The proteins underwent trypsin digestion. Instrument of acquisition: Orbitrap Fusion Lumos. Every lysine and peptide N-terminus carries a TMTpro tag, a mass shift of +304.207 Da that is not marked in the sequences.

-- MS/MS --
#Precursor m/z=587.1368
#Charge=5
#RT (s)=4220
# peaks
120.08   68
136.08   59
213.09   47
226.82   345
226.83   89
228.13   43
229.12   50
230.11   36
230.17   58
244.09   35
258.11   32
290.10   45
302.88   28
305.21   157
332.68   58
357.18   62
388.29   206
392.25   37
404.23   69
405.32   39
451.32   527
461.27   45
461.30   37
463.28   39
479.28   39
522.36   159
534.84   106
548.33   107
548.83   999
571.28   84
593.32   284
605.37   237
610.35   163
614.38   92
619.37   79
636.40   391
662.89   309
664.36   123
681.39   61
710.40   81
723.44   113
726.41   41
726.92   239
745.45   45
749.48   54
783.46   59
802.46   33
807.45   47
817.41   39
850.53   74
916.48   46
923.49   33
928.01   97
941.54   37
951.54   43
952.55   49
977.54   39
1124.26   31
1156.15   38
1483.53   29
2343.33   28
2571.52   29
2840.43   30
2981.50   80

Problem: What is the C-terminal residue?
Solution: The residue is lysine (K).

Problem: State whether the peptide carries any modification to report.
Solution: No, none to report.

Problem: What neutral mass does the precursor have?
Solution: By the relation M = (m/z − 1.00728) × 5, M is 2930.648 Da.

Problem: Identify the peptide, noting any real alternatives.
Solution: SSNAKIDQLSSDVQTLNAK (prob. 99%)

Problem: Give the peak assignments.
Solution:
ion	m/z
int(VQ)	228.13
int(ID)	229.12
int(QT)	230.11
int(DQ)	244.09
int(SSD)	290.10
tag ion	305.21
int(IDQ)	357.18
b1	392.25
y1	451.32
b2-H2O	461.27
b2	479.28
y2	522.36
b5(2+)	548.83
b3	593.32
b6(2+)	605.37
y3-NH3	619.37
y3	636.40
b7(2+)	662.89
b4	664.36
b8(2+)	726.92
y4	749.48
b9(2+)	783.46
y5	850.53
b12(2+)	928.01
b13(2+)	977.54

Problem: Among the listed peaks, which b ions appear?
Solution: b1, b2, b3, b4, b5, b6, b7, b8, b9, b12 and b13.